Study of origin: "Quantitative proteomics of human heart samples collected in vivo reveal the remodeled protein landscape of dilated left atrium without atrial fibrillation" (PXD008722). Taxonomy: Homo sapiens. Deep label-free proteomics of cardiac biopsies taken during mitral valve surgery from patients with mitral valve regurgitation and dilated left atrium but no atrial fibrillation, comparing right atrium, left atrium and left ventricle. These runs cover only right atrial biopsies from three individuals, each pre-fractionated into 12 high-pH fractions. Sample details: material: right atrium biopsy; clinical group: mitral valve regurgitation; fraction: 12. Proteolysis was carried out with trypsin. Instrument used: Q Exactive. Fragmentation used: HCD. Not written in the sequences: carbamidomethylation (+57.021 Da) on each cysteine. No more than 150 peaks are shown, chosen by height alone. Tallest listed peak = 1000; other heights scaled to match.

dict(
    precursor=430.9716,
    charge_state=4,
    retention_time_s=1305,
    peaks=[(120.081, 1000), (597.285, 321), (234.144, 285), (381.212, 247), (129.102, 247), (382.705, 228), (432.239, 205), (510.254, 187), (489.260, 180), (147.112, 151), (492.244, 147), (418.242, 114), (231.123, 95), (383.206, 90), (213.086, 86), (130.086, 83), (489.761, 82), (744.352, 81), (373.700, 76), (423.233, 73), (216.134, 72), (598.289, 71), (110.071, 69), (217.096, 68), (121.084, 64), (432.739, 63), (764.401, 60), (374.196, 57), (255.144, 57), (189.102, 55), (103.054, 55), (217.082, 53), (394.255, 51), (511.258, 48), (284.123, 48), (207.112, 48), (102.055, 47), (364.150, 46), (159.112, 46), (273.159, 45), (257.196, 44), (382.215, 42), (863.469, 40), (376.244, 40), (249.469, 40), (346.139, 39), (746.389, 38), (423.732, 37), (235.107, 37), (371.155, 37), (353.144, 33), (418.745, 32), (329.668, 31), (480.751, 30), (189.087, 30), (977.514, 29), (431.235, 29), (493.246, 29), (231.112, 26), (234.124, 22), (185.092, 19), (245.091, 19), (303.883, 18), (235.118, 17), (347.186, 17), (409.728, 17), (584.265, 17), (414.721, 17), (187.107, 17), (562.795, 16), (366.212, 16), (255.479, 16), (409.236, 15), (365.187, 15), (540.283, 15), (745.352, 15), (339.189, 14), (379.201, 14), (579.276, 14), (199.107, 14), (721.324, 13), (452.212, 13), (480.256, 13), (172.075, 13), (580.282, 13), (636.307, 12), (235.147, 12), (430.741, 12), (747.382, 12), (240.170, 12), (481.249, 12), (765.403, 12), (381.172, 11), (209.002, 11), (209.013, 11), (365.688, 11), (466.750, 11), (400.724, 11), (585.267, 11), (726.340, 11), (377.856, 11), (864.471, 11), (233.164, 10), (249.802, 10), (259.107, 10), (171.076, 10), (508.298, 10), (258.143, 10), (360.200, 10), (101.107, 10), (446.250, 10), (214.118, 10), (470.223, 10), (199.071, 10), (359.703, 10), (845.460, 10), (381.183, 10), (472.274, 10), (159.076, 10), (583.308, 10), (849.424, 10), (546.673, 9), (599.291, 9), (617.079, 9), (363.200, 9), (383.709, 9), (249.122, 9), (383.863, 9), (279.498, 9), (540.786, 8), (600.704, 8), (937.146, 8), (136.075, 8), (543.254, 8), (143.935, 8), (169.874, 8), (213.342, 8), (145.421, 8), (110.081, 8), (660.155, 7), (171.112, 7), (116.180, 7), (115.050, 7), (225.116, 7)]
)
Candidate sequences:
- KKHPDASVNFSEFSK [firm, 99%]
Modifications: none
Theoretical neutral mass: 1719.8580 Da
Precursor error: -0.4 ppm
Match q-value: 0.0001
From protein: High mobility group protein B1 (HMGB1, P09429)
Residues: 29-43
Observed mass: 1719.857 Da
What each peak is: a1 = 101.107 | E immonium = 102.055 | H immonium = 110.071 | F immonium = 120.081 | F immonium iso1 = 121.084 | b2^2+ = 129.102 | y1-NH3 = 130.086 | y1 = 147.112 | int. AS = 159.076 | int. SV-CO = 159.112 | int. PD-CO = 185.092 | int. SV = 187.107 | int. SE-CO = 189.087 | int. SE-H2O = 199.071 | int. FS-CO = 207.112 | int. PD = 213.086 | int. VN = 214.118 | y2-H2O = 216.134 | int. SE = 217.082 | int. FS-H2O = 217.096 | y2 = 234.144 | int. FS = 235.107 | int. HP = 235.118 | y2 iso1 = 235.147 | b2-NH3 = 240.170 | b2 = 257.196 | int. ASV = 258.143 | int. PDA = 284.123 | b6^2+ = 339.189 | int. FSE-H2O = 346.139 | y3-H2O = 363.200 | int. FSE = 364.150 | int. PDAS = 371.155 | b7-H2O^2+ = 373.700 | b3-H2O = 376.244 | y3 = 381.212 | y3 iso1 = 382.215 | b7^2+ = 382.705 | b7^2+ iso1 = 383.206 | b7^2+ iso2 = 383.709 | b3 = 394.255 | b8-H2O^2+ = 423.233 | b8-H2O^2+ iso1 = 423.732 | int. PDASV = 470.223 | b9-H2O^2+ = 480.256 | b9-NH3^2+ = 480.751 | b9-NH3^2+ iso1 = 481.249 | b9^2+ = 489.260 | b9^2+ iso1 = 489.761 | y4-H2O = 492.244 | y4-H2O iso1 = 493.246 | y4 = 510.254 | y4 iso1 = 511.258 | b10^2+ = 562.795 | y5-H2O = 579.276 | int. PDASVN = 584.265 | int. PDASVN iso1 = 585.267 | y5 = 597.285 | y5 iso1 = 598.289 | y5 iso2 = 599.291 | y6-H2O = 726.340 | y6 = 744.352 | y6 iso1 = 745.352 | b7-H2O = 746.389 | b7-NH3 = 747.382 | b7 = 764.401 | b7 iso1 = 765.403 | b8-H2O = 845.460 | b8 = 863.469 | b8 iso1 = 864.471 | b9 = 977.514